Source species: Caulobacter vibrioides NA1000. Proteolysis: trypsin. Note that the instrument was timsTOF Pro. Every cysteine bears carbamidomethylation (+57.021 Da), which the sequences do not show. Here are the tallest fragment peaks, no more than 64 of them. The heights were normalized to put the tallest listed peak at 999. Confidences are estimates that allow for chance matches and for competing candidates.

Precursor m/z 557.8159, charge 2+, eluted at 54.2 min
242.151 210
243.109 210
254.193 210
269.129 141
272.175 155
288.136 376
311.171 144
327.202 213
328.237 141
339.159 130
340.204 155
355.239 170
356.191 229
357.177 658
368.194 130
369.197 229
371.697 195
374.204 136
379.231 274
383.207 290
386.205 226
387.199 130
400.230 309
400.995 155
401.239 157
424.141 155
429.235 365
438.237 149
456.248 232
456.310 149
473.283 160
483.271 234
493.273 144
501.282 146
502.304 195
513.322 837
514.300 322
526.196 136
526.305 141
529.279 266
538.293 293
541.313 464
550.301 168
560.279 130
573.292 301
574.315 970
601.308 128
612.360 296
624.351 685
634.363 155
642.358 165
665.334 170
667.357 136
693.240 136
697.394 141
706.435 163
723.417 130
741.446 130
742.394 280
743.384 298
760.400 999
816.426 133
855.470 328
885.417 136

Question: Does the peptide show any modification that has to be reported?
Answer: No, none.

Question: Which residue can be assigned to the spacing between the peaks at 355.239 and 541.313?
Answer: Taking the difference yields 186.074, in agreement with tryptophan (W), residue mass 186.079.

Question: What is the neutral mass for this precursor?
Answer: Multiplying (m/z − 1.00728) by 2 gives a neutral mass of 1113.617 Da.

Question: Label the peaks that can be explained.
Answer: 374.20 -> y4, 574.32 -> y6, 760.40 -> y7, 242.15 -> b3, 355.24 -> b4, 541.31 -> b5, 642.36 -> b6, 356.19 -> y4-H2O, 357.18 -> y4-NH3, 456.25 -> y5-NH3, 742.39 -> y7-H2O, 743.38 -> y7-NH3, 855.47 -> y8-H2O, 624.35 -> b6-H2O, 723.42 -> b7-H2O, 513.32 -> a5, 243.11 -> int(GQG), 386.21 -> int(TVGQ), 514.30 -> int(ILWT)

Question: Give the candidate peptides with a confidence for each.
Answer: GAILWTVGQGL [very high]

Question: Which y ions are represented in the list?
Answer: y4, y6 and y7.